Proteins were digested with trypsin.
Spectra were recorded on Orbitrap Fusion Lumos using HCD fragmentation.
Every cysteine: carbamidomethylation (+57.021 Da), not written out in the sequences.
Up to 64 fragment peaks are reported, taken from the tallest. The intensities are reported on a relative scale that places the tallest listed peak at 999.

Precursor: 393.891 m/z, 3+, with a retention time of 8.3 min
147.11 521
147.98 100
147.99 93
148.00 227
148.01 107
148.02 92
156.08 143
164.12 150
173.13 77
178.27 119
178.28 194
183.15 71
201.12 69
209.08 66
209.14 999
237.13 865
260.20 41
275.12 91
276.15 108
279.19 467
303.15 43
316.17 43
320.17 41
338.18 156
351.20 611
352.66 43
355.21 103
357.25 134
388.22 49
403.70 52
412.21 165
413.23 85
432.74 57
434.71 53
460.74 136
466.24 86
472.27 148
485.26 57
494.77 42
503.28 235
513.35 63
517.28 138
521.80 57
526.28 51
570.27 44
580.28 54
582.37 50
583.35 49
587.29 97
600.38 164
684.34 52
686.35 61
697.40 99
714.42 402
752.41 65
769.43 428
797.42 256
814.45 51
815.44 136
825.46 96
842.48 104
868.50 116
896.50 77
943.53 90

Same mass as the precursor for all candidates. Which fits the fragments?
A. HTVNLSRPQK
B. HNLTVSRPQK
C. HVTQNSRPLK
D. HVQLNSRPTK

C, which is HVTQNSRPLK. b and y ion matches: 5 for A, 5 for B, 17 for C and 6 for D.

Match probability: 99%
Fragment assignments:
209.14: a_2
237.13: b_2
147.11: y_1
714.42: y_6
412.21: b_7²⁺
600.38: y_5
338.18: b_3
472.27: y_8²⁺
517.28: b_9²⁺
460.74: b_8²⁺
357.25: y_3
842.48: y_7
697.40: y_6-NH3
825.46: y_7-NH3
943.53: y_8
466.24: b_4
413.23: y_7-NH3²⁺
173.13: VT-CO internal
201.12: VT internal
513.35: y_4
521.80: y_9²⁺
580.28: b_5
403.70: b_7-NH3²⁺
582.37: y_5-H2O
583.35: y_5-NH3
388.22: p-NH3³⁺
320.17: b_3-H2O
260.20: y_2